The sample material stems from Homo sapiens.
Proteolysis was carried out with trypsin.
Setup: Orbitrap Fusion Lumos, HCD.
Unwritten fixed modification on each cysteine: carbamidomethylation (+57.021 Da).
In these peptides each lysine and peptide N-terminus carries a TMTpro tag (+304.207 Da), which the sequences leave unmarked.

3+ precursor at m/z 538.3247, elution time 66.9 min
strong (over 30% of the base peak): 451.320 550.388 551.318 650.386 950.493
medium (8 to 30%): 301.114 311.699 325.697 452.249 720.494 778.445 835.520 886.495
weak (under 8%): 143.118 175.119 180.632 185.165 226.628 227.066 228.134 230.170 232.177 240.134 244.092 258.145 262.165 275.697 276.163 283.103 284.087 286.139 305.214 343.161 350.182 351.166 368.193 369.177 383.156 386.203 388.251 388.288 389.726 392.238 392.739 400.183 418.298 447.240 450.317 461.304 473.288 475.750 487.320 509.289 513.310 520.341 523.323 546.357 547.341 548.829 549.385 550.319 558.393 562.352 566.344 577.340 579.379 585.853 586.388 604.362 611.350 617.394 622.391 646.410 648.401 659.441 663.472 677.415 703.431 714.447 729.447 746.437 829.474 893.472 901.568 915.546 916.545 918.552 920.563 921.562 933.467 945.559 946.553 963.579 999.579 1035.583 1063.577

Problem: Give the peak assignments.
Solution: 451.32 (y1 +K), 550.39 (y2 +V), 275.70 (y2++), 663.47 (y3 +I), 720.49 (y4 +G), 835.52 (y5 +D), 963.58 (y6 +Q), 452.25 (b1 +M[Oxidation]), 551.32 (b2 +V), 650.39 (b3 +V), 778.45 (b4 +Q), 893.47 (b5 +D), 950.49 (b6 +G), 1063.58 (b7 +I), 946.55 (y6-NH3), 473.29 (y6-H2O++), 487.32 (b2-CH4SO), 586.39 (b3-CH4SO), 714.45 (b4-CH4SO), 829.47 (b5-CH4SO), 886.50 (b6-CH4SO), 933.47 (b6-NH3), 999.58 (b7-CH4SO), 523.32 (a2), 622.39 (a3), 1035.58 (a7), 228.13 (internal-VQ), 244.09 (internal-QD), 286.14 (internal-DGI), 301.11 (internal-QDG), 343.16 (internal-VQD), 400.18 (internal-VQDG), 305.21 (cleaved tag)

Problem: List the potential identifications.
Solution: M[Oxidation]VVQDGIVK (confidence 0.99)